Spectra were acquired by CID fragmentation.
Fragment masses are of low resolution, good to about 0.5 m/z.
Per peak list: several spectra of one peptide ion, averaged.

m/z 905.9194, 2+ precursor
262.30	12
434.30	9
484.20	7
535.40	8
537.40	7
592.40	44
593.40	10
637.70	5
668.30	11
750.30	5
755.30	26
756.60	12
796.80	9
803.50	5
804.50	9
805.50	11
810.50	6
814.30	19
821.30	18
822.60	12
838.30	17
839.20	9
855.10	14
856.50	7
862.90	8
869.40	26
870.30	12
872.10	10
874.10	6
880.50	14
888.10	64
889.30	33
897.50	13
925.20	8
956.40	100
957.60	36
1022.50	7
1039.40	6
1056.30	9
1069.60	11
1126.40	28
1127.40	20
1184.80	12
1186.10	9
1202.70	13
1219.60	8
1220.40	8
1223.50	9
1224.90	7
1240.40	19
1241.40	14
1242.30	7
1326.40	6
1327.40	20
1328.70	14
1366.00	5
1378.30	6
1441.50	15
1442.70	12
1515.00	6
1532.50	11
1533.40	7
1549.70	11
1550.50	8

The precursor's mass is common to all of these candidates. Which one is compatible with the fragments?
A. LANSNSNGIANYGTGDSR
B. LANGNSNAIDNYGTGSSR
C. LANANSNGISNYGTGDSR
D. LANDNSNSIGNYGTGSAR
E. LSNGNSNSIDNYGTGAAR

C - LANANSNGISNYGTGDSR. The b and y ion matches total 12 for A, 8 for B, 19 for C, 2 for D and 1 for E.

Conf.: confident
Annotation: 434.30 [y4]; 484.20 [b5]; 535.40 [y10 2+ or y5]; 592.40 [y6]; 593.40 [y6 isotope]; 668.30 [b7-NH3]; 755.30 [y7]; 838.30 [b9-NH3]; 839.20 [b9-NH3 isotope]; 855.10 [b9]; 869.40 [y8]; 870.30 [y8 isotope]; 925.20 [b10-NH3]; 956.40 [y9]; 957.60 [y9 isotope]; 1039.40 [b11-NH3]; 1056.30 [b11]; 1069.60 [y10]; 1126.40 [y11]; 1127.40 [y11 isotope]; 1219.60 [b12]; 1223.50 [y12-NH3]; 1240.40 [y12]; 1241.40 [y12 isotope]; 1327.40 [y13]; 1441.50 [y14]; 1442.70 [y14 isotope]; 1532.50 [b16-NH3]; 1533.40 [b16-NH3 isotope]; 1549.70 [b16]; 1550.50 [b16 isotope]